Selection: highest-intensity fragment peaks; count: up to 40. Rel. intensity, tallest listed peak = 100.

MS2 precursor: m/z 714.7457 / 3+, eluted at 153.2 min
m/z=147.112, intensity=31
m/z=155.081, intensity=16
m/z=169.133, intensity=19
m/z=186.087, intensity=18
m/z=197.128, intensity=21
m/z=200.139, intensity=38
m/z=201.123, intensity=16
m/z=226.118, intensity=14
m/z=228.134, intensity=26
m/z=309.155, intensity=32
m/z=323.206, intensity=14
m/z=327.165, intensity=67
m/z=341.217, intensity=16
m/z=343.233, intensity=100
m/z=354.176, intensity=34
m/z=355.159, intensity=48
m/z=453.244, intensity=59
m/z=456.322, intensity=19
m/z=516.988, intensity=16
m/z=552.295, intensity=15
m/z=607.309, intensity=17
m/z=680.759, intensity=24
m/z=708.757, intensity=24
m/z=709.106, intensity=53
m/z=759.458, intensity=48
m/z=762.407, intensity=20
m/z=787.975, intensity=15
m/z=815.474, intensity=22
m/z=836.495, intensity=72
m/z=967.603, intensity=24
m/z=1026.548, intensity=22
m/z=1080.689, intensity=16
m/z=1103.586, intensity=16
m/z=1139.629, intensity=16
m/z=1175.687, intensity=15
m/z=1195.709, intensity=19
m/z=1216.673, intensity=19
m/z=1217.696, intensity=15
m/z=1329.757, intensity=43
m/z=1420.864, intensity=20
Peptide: QGSVVPGPPKDLGPMILLPVK (prob. 90%)
Mods: none
Theoretical neutral mass: 2141.2282 Da
Explained intensity: 52%
Annotated peaks: y3 = 343.233; y16²⁺ = 836.495; b5-H2O = 453.244; b4-NH3 = 355.159; y14²⁺ = 759.458; b4-H2O = 354.176; y1 = 147.112; y9 = 967.603; internal VP = 197.128; y13 = 1420.864; y4 = 456.322; internal VP-CO = 169.133; y11 = 1195.709; b2 = 186.087; y10 = 1080.689; internal PG = 155.081; y15²⁺ = 787.975; internal PPK = 323.206

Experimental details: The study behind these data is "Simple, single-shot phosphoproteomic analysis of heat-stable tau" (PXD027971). Organisms in this study: Macaca mulatta and Rattus norvegicus. Experimental condition: material: dorsolateral prefrontal cortex; time: 28.6 years of age; age group: aged; extract: heat-stable fraction, total lysate (unenriched). Proteolysis: trypsin. Which instrument? Q Exactive.